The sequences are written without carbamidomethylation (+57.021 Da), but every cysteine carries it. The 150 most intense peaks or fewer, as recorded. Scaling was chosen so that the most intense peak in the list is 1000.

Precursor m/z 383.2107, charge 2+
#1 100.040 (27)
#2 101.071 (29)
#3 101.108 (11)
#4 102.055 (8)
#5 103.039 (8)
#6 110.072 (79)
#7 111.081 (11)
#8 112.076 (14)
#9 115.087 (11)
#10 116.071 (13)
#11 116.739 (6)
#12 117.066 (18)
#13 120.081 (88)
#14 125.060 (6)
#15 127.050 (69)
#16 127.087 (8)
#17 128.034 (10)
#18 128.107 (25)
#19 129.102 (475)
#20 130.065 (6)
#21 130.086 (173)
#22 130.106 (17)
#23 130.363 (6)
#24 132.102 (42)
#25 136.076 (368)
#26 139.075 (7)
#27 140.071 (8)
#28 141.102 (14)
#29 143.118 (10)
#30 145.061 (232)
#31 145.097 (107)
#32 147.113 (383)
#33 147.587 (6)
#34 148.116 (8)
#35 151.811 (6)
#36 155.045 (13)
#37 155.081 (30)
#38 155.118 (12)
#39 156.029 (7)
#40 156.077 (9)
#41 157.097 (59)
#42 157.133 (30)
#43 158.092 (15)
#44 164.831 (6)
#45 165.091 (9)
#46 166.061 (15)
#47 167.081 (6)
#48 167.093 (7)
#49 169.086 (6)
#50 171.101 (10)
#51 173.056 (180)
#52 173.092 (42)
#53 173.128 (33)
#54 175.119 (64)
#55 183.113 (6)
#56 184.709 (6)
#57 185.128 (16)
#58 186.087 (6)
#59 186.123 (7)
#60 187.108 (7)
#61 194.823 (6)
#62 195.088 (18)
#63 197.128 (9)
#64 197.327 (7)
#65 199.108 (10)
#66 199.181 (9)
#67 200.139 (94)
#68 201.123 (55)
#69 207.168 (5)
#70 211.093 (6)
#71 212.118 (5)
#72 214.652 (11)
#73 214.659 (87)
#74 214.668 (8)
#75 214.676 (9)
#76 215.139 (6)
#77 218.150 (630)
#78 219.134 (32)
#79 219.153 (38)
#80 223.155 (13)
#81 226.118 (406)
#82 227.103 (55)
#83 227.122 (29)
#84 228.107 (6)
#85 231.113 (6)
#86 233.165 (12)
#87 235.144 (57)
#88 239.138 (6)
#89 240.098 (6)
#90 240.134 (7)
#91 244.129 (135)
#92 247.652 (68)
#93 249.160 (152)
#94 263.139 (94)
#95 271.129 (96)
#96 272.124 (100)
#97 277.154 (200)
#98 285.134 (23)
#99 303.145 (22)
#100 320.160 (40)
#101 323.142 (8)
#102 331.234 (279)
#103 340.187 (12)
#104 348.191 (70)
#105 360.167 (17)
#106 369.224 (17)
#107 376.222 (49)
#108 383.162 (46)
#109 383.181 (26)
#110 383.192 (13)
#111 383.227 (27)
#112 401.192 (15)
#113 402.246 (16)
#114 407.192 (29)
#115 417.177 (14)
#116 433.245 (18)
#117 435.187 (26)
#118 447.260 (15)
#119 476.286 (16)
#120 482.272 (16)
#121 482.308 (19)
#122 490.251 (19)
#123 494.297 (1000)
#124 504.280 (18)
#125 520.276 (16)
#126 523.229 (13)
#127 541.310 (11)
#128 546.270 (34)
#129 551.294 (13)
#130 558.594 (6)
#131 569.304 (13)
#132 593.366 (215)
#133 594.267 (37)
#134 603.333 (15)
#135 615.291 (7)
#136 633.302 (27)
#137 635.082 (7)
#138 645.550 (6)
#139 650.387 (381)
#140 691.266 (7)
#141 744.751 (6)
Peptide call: N[+0.9840]GVYLAK
Certainty: 99%
Modified residues: deamidation on N1; Elemental formula: C35H56N8O11; Theoretical neutral mass: 764.4069 Da; Error: -0.0 ppm; Intensity explained: 71%; Backbone bonds with an ion: 6 of 6; Measured neutral mass: 764.407 Da
Labelled peaks:
* 101.108 = imm(K)
* 129.102 = y(1)-H2O
* 130.086 = y(1)-NH3
* 130.106 = y(1)-H2O isotope
* 136.076 = imm(Y)
* 145.061 = a(2)
* 147.113 = y(1)
* 148.116 = y(1) isotope
* 155.045 = b(2)-H2O
* 156.029 = b(2)-NH3
* 157.097 = GV internal
* 157.133 = LA-CO internal
* 173.056 = b(2)
* 185.128 = LA internal
* 200.139 = y(2)-H2O
* 201.123 = y(2)-NH3
* 218.150 = y(2)
* 219.153 = y(2) isotope
* 235.144 = VY-CO internal
* 239.138 = y(4)-NH3^2+
* 244.129 = a(3)
* 247.652 = y(4)^2+
* 249.160 = YL-CO internal
* 263.139 = VY internal
* 272.124 = b(3)
* 277.154 = YL internal
* 320.160 = GVY internal
* 331.234 = y(3)
* 348.191 = YLA internal
* 376.222 = VYL internal
* 407.192 = a(4)
* 417.177 = b(4)-H2O
* 433.245 = GVYL internal
* 435.187 = b(4)
* 447.260 = VYLA internal
* 476.286 = y(4)-H2O
* 494.297 = y(4)
* 593.366 = y(5)
* 650.387 = y(6)

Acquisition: Sample organism: Homo sapiens. Recorded for this sample: strain: U2OS; material: cell lysate pull-down (bound fraction); extract: nanotrap immunoprecipitation. The proteins had been digested by trypsin. These spectra were measured on Q Exactive HF. Peaks come from MaxQuant's processed lists, in which most multiply charged fragments are given as 1+.